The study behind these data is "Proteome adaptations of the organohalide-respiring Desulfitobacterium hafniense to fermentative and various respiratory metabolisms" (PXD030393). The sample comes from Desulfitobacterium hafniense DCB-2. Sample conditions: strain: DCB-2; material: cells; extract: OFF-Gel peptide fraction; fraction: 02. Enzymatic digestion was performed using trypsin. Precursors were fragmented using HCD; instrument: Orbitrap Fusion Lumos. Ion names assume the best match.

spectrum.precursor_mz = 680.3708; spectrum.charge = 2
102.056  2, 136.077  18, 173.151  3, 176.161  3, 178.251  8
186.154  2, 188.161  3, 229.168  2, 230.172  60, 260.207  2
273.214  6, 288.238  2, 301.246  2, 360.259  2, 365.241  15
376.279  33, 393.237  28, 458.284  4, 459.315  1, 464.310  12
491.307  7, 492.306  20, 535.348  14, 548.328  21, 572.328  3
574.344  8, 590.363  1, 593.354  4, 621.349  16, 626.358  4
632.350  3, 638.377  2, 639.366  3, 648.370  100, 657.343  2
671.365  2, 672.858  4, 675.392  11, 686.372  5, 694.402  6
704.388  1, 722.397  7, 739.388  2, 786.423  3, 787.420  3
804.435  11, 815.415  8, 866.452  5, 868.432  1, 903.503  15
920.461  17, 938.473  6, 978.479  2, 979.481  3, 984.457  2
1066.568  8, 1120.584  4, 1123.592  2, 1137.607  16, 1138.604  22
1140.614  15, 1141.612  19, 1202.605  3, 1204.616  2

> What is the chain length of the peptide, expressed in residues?
7 residues long.

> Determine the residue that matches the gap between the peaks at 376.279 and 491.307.
A difference of 115.028 is observed; it matches aspartate (D), residue mass 115.027.

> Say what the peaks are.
{"y1 +K(tmt)": 376.279, "y2 +D": 491.307, "y4 +TM(ox)": 739.388, "y5 +E": 868.432, "b1 +(tmt)-Y": 393.237, "b2 +V": 492.306, "b3 +E": 621.349, "b4 +T": 722.397, "b6 +M(ox)D": 984.457, "y3-CH4SO": 574.344, "y4-CH4SO": 675.392, "y5-CH4SO": 804.435, "y6-CH4SO": 903.503, "b4-H2O": 704.388, "b6-CH4SO": 920.461, "a1": 365.241, "a2": 464.310, "a3": 593.354, "a4": 694.402, "parent-CH4SO(2+)": 648.370, "parent-H2O(2+)": 671.365, "imm E": 102.056, "imm Y": 136.077, "whole tag": 230.172}

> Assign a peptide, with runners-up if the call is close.
(tmt)-YVETM(ox)DK(tmt) [0.99]

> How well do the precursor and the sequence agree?
The calculated m/z is 680.3652, so the error is +8.3 ppm.

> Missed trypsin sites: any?
Zero.